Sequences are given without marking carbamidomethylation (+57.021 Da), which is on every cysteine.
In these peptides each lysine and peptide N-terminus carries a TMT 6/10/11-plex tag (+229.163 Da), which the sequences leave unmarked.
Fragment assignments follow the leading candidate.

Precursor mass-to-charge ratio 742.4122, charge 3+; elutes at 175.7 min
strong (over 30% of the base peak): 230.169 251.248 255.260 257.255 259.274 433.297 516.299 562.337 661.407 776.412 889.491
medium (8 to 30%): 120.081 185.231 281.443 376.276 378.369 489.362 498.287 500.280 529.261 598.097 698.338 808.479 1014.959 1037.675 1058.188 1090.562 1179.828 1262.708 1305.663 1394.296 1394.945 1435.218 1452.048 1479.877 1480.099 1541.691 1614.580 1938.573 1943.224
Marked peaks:
376.276 → y1 +K
433.297 → y2 +G
562.337 → y3 +E
661.407 → y4 +V
808.479 → y5 +F
516.299 → b3 +AQS
776.412 → b5 +PY
889.491 → b6 +L
1090.562 → b8 +SN
498.287 → b3-18
120.081 → imm. F
230.169 → cleaved tag
Shortlist:
1) AQSPYLSNVDLFVEGK [0.99]
Modified residues: only the fixed ones; Theoretical neutral mass: 2224.2145 Da; Cleavages seen: 9 of 15; Source protein: NAD(+) kinase (MGAL_10B085767, A0A8B6E512); Observed mass: 2224.215 Da; Order not shown by the fragments: A1-S3, P4-Y5, S7-N8, V9-L11

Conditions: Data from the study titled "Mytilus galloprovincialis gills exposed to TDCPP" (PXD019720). This sample is of Mytilus galloprovincialis origin. Recorded for this sample: run type: fraction series; material: gills; mixed conditions: control, solvent control (acetone) and TDCPP 10 µg/L at 7 and 28 days; extract: high pH reversed-phase peptide fraction; fraction: fraction 5. The protein sample was treated with trypsin for digestion. Source instrument: LTQ Orbitrap Elite.